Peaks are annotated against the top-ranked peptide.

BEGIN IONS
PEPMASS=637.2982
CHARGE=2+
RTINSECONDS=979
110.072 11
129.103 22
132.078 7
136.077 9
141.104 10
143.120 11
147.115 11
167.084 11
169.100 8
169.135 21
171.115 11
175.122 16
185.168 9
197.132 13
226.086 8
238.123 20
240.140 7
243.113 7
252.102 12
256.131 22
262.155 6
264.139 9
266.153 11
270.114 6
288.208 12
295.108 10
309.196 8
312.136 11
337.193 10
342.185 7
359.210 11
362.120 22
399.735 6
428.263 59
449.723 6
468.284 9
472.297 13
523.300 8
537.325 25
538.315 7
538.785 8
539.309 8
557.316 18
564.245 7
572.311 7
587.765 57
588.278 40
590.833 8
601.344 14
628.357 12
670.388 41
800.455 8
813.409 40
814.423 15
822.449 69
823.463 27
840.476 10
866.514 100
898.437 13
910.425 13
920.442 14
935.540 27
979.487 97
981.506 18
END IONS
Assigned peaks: [(169.135, "a(2)+"), (175.122, "y(1)+"), (197.132, "b(2)+"), (262.155, "y(2)+"), (342.185, "y(3)-NH3+"), (359.210, "y(3)+"), (362.120, "int(PPS(+79.97))"), (472.297, "y(4)+"), (538.785, "y(10)-H3PO4++"), (587.765, "y(10)++"), (601.344, "y(5)+")]
First choice: VPPS(+79.97)PDELPSR
Est. probability: 0.99
Chemical formula: C52H85N14O21P | Calculated monoisotopic mass: 1272.5751 Da | Bonds covered: 7 of 10 | Observed mass: 1272.582 Da

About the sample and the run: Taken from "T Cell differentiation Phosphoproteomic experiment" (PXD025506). Organism(s): Mus musculus. Conditions of this sample: strain: D10.G4.1 T cell line; material: CD4+ T cells; time: 10 min; medium: RPMI 1640 with 10% fetal bovine serum and IL-2; extract: Fe-NTA phosphopeptide enrichment of tryptic digest. Protein cleavage by trypsin. Instrument: Q Exactive HF.